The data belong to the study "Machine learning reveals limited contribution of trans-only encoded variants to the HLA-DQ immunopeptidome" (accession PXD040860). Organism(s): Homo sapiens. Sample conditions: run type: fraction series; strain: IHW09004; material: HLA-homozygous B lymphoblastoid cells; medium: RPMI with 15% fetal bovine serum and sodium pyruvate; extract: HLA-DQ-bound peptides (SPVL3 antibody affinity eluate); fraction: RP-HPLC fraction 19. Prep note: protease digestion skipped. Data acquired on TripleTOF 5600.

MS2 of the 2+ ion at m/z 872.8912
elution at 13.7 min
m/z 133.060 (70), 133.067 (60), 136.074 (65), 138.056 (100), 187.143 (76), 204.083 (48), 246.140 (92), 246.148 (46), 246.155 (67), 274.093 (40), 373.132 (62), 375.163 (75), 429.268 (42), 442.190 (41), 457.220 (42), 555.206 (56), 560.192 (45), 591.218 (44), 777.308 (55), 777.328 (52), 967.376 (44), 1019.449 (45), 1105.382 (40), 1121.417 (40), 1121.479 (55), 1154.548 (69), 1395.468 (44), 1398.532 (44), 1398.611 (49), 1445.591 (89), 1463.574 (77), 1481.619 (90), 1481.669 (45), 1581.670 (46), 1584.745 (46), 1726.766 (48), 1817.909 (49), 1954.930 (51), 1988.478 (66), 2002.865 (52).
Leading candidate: STGESEWKDTNYTLN [strong]
Cleavages seen: 5 of 14
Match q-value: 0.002
From protein: Complement component 1 Q subcomponent-binding protein, mitochondrial (C1QBP, Q07021)
Protein positions: 213-227
Species: Homo sapiens
Annotated peaks:
y1	133.060
imm(Y)	136.074
y2	246.148
b6	591.218
b7	777.308
b10	1121.479
y9	1154.548
b13-H2O	1481.619
y12-H2O	1481.669